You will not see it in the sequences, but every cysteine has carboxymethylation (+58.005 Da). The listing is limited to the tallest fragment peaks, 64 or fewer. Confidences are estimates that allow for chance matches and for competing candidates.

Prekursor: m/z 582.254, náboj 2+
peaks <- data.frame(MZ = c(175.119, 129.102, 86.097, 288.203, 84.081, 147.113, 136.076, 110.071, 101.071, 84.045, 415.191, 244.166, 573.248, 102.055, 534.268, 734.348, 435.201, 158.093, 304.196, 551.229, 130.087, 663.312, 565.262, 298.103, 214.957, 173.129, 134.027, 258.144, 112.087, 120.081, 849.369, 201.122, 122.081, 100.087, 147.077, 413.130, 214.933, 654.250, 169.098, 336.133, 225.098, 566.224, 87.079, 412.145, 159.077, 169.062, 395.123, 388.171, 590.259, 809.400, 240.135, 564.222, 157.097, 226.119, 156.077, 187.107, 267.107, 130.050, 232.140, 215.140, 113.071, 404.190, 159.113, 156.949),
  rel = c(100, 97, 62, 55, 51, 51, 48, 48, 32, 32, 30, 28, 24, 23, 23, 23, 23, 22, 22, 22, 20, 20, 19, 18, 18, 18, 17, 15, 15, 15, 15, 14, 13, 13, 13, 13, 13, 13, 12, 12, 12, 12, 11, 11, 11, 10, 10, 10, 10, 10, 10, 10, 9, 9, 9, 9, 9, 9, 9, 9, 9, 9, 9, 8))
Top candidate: QGEDAEVVCR (confident, 99%)
Modifications: only the fixed ones | Elemental formula: C45H74N14O20S | Monoisotopic mass: 1162.4925 Da | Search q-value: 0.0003 | Observed mass: 1162.493 Da
Annotation: Imm-E-18 84.045 | a1 101.071 | Imm-E 102.055 | Imm-R-17 112.087 | a2 158.093 | b2-17 169.062 | y1 175.119 | b3-17 298.103 | y2 336.133 | b4-18 412.145 | b4-17 413.130 | y3 435.201 | y4 534.268 | parent-18^2 573.248 | y5 663.312 | y6 734.348 | y7 849.369

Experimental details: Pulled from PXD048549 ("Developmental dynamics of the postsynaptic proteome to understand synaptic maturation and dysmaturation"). Species listed for the study: Callithrix jacchus and Mus musculus. The study tracks how the protein composition of the postsynaptic density changes during brain development in mice (2 to 12 weeks) and common marmosets (0 to 24 months) using label-free proteomics of purified postsynaptic density fractions. This dataset holds a single marmoset brain run, so it supports no within-dataset comparison. Postsynaptic density purified by differential and sucrose gradient centrifugation; reduction, carboxymethylation, desalting, trypsin digestion; nano-LC C18 250 min gradient on Q Exactive HF-X, positive mode, top-10 data-dependent acquisition, label-free quantification. Conditions of this sample: health: normal; time: adult; extract: postsynaptic density fraction. Proteins were cut into peptides with trypsin. Instrument = Q Exactive HF-X; fragmentation = HCD.